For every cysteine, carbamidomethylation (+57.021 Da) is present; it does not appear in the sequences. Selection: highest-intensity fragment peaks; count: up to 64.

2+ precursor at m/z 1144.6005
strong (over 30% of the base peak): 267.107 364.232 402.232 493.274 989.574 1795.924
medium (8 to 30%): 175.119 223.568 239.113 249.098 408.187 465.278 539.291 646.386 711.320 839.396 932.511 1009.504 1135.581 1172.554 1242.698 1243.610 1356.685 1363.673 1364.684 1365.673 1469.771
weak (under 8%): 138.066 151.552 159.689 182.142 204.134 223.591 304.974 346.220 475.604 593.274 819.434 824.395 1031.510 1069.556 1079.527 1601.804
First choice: LIHEPSAALLAYGIGQDHPTGK
Conf.: 0.99
Next best: none close
Modifications: none | Molecular formula: C103H162N28O31 | Error: -4.2 ppm | Source protein: Heat shock 70 kDa protein 14 (Hspa14, Q99M31) | Neutral mass: 2287.186 Da | Residues whose order the peaks leave open: P5-A8, G13-I14, G15-D17, P19-T20, G21-K22
Explained peaks: b3 = 364.232; b4 = 493.274; y18 = 1795.924; HE internal = 267.107; y4 = 402.232; y10 = 1009.504; a4 = 465.278; HE-H2O internal = 249.098; HE-CO internal = 239.113; y5 = 539.291; y13 = 1356.685; precursor-H2O 2+ = 1135.581; y12 = 1243.610; y11 = 1172.554; b9 = 932.511; y14 = 1469.771; y8 = 839.396; y20 2+ = 1031.510; b8 = 819.434; b3-H2O = 346.220; y2 = 204.134

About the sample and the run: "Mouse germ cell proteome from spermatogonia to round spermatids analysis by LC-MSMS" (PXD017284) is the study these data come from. The biological material was derived from Mus musculus. Sample conditions: material: male germ cells; fraction: fraction 4. Proteolytic enzyme: trypsin. How were the spectra acquired? On Q Exactive HF, using HCD.